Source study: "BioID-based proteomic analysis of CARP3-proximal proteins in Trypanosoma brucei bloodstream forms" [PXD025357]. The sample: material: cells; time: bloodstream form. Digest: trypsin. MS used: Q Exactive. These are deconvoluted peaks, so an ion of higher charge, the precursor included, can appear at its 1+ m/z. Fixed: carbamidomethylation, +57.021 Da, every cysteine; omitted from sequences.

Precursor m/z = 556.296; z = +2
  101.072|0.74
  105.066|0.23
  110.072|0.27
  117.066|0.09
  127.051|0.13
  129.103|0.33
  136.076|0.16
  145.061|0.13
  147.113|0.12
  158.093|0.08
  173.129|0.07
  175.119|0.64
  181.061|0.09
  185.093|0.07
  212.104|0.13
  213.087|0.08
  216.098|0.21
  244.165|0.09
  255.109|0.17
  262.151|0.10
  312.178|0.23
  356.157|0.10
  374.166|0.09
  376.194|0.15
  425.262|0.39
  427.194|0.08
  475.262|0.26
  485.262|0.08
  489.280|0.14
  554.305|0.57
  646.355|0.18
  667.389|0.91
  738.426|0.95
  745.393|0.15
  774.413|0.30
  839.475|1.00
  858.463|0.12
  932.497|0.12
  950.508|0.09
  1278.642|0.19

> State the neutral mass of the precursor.
From (m/z − 1.00728) × 2 we get 1110.577 Da.

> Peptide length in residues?
Its length is 10 residues.

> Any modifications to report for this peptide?
The answer is no.

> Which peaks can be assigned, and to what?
{"y1 +R": 175.12, "y2 +H": 312.18, "y3 +L": 425.26, "y4 +E": 554.31, "y5 +I": 667.39, "y6 +A": 738.43, "y7 +T": 839.48, "b2 +GS": 145.06, "b4 +QT": 374.17, "y1-NH3": 158.09, "y8-NH3": 950.51, "y8-H2O++": 475.26, "b2-H2O": 127.05, "b3-H2O": 255.11, "b4-H2O": 356.16, "b5-H2O": 427.19, "a2": 117.07, "int SQ": 216.10, "imm Q": 101.07, "imm H": 110.07}

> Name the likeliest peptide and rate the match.
GSQTAIELHR, probability 0.99

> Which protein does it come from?
ATP-dependent 6-phosphofructokinase (pfk, O15648), residues 146 to 155.

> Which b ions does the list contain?
b2 and b4.